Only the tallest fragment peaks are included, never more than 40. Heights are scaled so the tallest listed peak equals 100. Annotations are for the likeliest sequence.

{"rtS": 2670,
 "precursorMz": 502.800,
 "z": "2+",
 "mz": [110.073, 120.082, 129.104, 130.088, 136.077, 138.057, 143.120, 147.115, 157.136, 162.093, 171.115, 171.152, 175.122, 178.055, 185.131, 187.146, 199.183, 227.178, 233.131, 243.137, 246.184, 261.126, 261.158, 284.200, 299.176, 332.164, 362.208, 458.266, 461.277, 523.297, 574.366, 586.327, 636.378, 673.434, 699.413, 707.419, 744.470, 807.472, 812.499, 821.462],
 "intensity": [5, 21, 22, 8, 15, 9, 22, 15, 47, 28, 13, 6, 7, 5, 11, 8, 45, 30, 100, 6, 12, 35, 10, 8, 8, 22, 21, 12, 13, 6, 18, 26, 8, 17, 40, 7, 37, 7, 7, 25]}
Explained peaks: 147.12 = y1 +K | 261.16 = y3 +GG | 362.21 = y4 +T | 461.28 = y5 +V | 574.37 = y6 +I | 673.43 = y7 +V | 744.47 = y8 +A | 261.13 = b2 +(+26)-AY | 332.16 = b3 +A | 129.10 = y1-H2O | 130.09 = y1-NH3 | 233.13 = a2 | 143.12 = internal AV-CO | 171.12 = internal AV | 284.20 = internal AVI | 136.08 = Y immonium
Hits:
  (+26)-AYAVIVTGGK | fair, 75%
Measured neutral mass: 1003.585 Da

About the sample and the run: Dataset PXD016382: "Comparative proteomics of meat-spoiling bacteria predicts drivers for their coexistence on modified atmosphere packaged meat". Experimental condition: material: bacterial cells; medium: meat simulation medium; time: exponential growth phase. Digested with trypsin. The instrument was Q Exactive HF-X, and the fragmentation method was HCD.